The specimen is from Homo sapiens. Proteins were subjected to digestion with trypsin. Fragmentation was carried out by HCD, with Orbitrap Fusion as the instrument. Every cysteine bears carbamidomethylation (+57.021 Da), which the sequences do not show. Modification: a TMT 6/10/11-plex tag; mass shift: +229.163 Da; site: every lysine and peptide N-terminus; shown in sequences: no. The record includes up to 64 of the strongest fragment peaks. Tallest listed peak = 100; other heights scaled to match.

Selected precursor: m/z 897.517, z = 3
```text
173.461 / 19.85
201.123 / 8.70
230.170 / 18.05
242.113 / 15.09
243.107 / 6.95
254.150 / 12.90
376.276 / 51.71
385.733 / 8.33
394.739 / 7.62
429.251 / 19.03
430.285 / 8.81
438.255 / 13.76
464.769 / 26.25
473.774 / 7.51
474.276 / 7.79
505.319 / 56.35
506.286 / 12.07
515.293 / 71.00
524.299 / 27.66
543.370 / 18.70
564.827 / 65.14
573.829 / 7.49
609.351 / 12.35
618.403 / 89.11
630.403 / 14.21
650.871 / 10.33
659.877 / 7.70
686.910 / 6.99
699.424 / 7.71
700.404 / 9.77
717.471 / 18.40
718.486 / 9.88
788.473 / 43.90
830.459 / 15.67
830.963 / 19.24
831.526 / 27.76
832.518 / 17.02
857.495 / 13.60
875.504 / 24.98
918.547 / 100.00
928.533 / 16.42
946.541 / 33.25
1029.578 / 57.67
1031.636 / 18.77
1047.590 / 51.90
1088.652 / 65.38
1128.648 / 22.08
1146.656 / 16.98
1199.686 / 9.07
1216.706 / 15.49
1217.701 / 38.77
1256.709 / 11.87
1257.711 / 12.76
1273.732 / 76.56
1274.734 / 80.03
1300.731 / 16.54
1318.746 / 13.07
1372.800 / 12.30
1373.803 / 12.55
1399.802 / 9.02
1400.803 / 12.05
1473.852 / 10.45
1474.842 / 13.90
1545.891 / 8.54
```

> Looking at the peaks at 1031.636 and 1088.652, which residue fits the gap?
The residue mass of glycine (G) is 57.021, which matches the gap of 57.016.

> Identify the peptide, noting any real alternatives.
SILSSASATVATVGQGISNVIEK
Confidence: 0.99

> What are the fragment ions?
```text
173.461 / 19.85 unassigned
201.123 / 8.70 LS internal
230.170 / 18.05 cleaved tag
242.113 / 15.09 unassigned
243.107 / 6.95 GQG internal
254.150 / 12.90 unassigned
376.276 / 51.71 y1
385.733 / 8.33 unassigned
394.739 / 7.62 unassigned
429.251 / 19.03 unassigned
430.285 / 8.81 b2
438.255 / 13.76 unassigned
464.769 / 26.25 unassigned
473.774 / 7.51 unassigned
474.276 / 7.79 unassigned
505.319 / 56.35 y2
506.286 / 12.07 unassigned
515.293 / 71.00 unassigned
524.299 / 27.66 unassigned
543.370 / 18.70 b3
564.827 / 65.14 unassigned
573.829 / 7.49 unassigned
609.351 / 12.35 unassigned
618.403 / 89.11 y3
630.403 / 14.21 b4
650.871 / 10.33 unassigned
659.877 / 7.70 unassigned
686.910 / 6.99 y11^2
699.424 / 7.71 b5-H2O
700.404 / 9.77 unassigned
717.471 / 18.40 y4
718.486 / 9.88 unassigned
788.473 / 43.90 b6
830.459 / 15.67 unassigned
830.963 / 19.24 unassigned
831.526 / 27.76 unassigned
832.518 / 17.02 unassigned
857.495 / 13.60 b7-H2O
875.504 / 24.98 b7
918.547 / 100.00 y6
928.533 / 16.42 b8-H2O
946.541 / 33.25 b8
1029.578 / 57.67 b9-H2O
1031.636 / 18.77 y7
1047.590 / 51.90 b9
1088.652 / 65.38 y8
1128.648 / 22.08 b10-H2O
1146.656 / 16.98 b10
1199.686 / 9.07 b11-H2O
1216.706 / 15.49 y9
1217.701 / 38.77 b11
1256.709 / 11.87 y10-NH3
1257.711 / 12.76 y10-NH3 isotope
1273.732 / 76.56 y10
1274.734 / 80.03 y10 isotope
1300.731 / 16.54 b12-H2O
1318.746 / 13.07 b12
1372.800 / 12.30 y11
1373.803 / 12.55 y11 isotope
1399.802 / 9.02 b13-H2O
1400.803 / 12.05 b13-H2O isotope
1473.852 / 10.45 y12
1474.842 / 13.90 b14
1545.891 / 8.54 unassigned
```

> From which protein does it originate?
Protein FAM114A2 (FAM114A2, Q9NRY5), residues 91 to 113.

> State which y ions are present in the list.
y1, y2, y3, y4, y6, y7, y8, y9, y10, y11 and y12.